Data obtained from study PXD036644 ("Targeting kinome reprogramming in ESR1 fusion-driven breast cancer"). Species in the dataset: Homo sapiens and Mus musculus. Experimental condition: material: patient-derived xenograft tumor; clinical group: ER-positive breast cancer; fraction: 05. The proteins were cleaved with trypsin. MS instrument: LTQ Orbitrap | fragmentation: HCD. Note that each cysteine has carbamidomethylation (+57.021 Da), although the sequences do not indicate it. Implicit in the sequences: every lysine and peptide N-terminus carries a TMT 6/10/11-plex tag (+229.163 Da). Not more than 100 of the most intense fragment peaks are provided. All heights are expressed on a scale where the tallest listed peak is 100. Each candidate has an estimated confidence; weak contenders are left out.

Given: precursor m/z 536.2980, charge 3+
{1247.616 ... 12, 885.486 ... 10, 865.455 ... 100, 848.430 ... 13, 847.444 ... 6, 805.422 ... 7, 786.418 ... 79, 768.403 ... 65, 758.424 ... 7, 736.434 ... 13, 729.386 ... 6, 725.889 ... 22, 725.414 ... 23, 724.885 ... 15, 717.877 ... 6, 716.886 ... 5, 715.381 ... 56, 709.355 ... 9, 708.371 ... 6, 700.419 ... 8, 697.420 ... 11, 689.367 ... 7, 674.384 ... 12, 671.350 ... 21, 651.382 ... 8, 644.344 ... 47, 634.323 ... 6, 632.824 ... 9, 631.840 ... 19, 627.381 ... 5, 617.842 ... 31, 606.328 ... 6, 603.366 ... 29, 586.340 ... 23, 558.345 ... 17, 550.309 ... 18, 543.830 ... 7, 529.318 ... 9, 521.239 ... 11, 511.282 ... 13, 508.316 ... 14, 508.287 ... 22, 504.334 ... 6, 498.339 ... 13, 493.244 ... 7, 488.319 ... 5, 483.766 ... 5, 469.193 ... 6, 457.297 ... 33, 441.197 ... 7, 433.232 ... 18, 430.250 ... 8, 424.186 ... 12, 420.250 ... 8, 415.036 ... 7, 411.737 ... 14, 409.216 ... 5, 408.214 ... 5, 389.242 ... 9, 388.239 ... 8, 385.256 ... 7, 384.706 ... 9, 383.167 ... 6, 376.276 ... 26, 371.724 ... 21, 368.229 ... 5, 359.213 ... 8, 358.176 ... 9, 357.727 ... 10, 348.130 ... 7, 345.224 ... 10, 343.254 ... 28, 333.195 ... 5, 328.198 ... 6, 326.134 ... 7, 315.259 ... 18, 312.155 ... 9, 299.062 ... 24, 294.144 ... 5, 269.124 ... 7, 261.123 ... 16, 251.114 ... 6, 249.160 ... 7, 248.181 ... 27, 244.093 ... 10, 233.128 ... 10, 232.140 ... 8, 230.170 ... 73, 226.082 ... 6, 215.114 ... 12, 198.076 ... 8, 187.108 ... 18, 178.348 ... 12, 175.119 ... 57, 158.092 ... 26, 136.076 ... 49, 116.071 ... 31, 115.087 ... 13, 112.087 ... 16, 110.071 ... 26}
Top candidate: INERPPYYLGR 0.99
Modified residues: only the fixed ones | Molecular formula: C71[13C]4H116N19[15N]O19 | Calculated mass: 1605.8830 Da | Precursor mass error: -6.7 ppm | Intensity explained: 51% | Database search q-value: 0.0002 | Measured neutral mass: 1605.872 Da
Fragment matches: {"y1": 175.119, "y2": 232.140, "y3": 345.224, "y4": 508.287, "y5": 671.350, "y6": 768.403, "y6^2": 384.706, "y7": 865.455, "y7^2": 433.232, "y8^2": 511.282, "y10^2": 632.824, "b1": 343.254, "b2": 457.297, "b3": 586.340, "b4^2": 371.724, "b5^2": 420.250, "b7^2": 550.309, "b8^2": 631.840, "b10^2": 716.886, "y1-NH3": 158.092, "y2-NH3": 215.114, "y3-NH3": 328.198, "y7-NH3": 848.430, "y10-NH3": 1247.616, "b4-NH3": 725.414, "b5-NH3^2": 411.737, "a1": 315.259, "a3": 558.345, "internal NE-H2O": 226.082, "internal PY-CO": 233.128, "internal NE": 244.093, "internal PY": 261.123, "internal PPY": 358.176, "internal PYY": 424.186, "internal PPYY": 521.239, "internal PPYYL": 634.323, "imm. R-NH3": 112.087, "imm. Y": 136.076, "tag ion": 230.170}